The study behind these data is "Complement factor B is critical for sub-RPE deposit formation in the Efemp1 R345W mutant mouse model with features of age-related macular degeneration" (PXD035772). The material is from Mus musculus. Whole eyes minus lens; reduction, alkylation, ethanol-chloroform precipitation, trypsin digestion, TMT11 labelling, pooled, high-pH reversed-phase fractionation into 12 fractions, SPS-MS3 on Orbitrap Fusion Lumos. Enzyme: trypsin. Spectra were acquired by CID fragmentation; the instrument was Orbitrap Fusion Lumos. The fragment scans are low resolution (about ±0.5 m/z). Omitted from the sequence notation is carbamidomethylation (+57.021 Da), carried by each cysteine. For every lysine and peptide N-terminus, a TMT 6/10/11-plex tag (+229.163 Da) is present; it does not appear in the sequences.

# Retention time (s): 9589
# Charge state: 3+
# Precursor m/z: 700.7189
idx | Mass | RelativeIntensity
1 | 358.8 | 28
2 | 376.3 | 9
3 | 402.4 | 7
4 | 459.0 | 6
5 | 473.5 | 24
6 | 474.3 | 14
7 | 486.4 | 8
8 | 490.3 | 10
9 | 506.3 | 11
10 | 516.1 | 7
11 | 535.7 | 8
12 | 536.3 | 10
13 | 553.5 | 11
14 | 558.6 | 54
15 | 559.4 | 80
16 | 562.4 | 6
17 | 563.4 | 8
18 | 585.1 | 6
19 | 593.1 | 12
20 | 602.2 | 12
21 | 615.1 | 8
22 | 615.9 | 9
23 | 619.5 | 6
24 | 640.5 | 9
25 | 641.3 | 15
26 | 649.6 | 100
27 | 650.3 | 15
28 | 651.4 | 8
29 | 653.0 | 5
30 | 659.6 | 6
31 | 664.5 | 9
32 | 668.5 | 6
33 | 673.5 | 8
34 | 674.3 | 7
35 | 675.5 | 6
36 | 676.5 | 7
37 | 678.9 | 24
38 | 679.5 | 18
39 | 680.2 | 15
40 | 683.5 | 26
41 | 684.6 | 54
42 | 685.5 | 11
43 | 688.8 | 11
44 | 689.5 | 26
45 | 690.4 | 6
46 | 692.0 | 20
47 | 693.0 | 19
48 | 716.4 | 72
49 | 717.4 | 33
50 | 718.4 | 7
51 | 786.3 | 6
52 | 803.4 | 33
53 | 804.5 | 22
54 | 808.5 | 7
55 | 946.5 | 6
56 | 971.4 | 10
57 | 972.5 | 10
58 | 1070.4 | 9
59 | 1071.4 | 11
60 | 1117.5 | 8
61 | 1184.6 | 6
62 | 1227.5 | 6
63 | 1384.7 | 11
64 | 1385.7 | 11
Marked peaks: 358.8 -> y4++, 376.3 -> y1, 459.0 -> y6++, 486.4 -> b7++, 490.3 -> y2, 516.1 -> y7++, 535.7 -> b8++, 559.4 -> b3-H2O, 593.1 -> b9++, 602.2 -> y3-NH3, 619.5 -> y3, 640.5 -> b10-H2O++, 649.6 -> b10++, 664.5 -> b4, 716.4 -> y4, 717.4 -> y4 isotope, 786.3 -> y5-NH3, 803.4 -> y5, 804.5 -> y5 isotope, 808.5 -> b6, 971.4 -> b7, 1070.4 -> b8, 1184.6 -> b9, 1384.7 -> b11, 1385.7 -> b11 isotope
Likeliest peptide: VTFSSGYVNLSPENK
Certainty: 0.99
Also possible: none found
Precursor error: +2.1 ppm; Cleavages seen: 10 of 14; Observed mass: 2099.135 Da; Stretches of unproven order: V1-S4, S5-G6